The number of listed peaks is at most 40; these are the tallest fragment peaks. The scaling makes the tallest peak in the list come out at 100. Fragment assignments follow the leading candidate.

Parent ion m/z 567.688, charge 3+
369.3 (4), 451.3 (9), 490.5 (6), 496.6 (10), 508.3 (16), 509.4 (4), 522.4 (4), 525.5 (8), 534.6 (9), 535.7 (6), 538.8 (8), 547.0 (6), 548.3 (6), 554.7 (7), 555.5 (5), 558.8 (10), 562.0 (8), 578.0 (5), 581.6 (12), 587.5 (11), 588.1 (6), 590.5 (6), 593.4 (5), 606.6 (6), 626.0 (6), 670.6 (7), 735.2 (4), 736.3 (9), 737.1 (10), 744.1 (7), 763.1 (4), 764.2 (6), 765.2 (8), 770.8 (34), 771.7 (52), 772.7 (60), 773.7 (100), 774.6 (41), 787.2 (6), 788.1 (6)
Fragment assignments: 451.3 y1 +K(tmtpro); 522.4 y2 +A; 593.4 y3 +A; 590.5 b5²⁺; 626.0 b6²⁺ +A; 581.6 b5-H2O²⁺; 562.0 parent-H2O³⁺
Suggested sequence: (tmtpro)-K(tmtpro)QNEAAK(tmtpro)
Posterior probability: 0.90
Bond coverage: 3 of 6; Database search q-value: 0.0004; Organism: Homo sapiens

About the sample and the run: This one is from Homo sapiens. Sample conditions: material: retina (macular punch inferior to fovea); mixed in multiplex: post-mortem interval 12 h and 18 h, 7 donors; fraction: high pH fraction 23% acetonitrile. Proteolysis: trypsin. The fragmentation method was CID, and the measurements were made on Orbitrap Eclipse. Fragments were measured at unit resolution, so match them within 0.5 m/z.